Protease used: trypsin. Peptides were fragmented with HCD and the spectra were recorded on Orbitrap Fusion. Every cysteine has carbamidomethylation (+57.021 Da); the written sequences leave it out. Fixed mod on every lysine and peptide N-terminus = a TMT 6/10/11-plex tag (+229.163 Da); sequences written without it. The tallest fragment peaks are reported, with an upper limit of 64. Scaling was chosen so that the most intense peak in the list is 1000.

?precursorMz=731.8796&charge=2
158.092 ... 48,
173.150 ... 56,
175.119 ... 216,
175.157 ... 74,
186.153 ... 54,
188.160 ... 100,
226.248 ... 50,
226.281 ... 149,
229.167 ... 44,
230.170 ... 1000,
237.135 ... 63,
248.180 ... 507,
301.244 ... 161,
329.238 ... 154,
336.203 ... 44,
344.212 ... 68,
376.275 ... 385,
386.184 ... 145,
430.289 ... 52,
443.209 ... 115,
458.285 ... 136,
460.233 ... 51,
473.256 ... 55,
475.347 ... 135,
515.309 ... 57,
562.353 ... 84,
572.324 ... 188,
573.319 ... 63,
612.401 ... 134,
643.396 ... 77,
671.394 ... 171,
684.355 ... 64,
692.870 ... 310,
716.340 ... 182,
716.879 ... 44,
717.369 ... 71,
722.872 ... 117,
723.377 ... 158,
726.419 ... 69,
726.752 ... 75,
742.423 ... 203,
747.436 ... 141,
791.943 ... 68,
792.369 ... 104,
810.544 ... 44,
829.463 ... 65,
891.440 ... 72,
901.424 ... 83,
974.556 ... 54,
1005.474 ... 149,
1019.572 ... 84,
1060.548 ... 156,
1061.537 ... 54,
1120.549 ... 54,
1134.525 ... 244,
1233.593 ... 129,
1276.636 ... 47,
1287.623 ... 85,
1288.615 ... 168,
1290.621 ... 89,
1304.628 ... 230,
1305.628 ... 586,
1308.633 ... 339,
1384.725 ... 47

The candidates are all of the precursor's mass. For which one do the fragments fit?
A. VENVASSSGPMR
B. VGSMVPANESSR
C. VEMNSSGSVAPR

(A)
Totals of matched b and y ions: 13 for A, 3 for B and 6 for C.

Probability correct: 0.99
Fragment annotation: y1-NH3 at 158.092, y1 at 175.119, whole tag at 230.170, a1 at 301.244, b1 at 329.238, y3-NH3 at 386.184, a2 at 430.289, y4-NH3 at 443.209, b2 at 458.285, y4 at 460.233, b3 at 572.324, a4 at 643.396, b4 at 671.394, precursor-H2O^2 at 722.872, precursor-NH3^2 at 723.377, b5 at 742.423, y8 at 792.369, b6 at 829.463, y9 at 891.440, y10 at 1005.474, b9 at 1060.548, y11 at 1134.525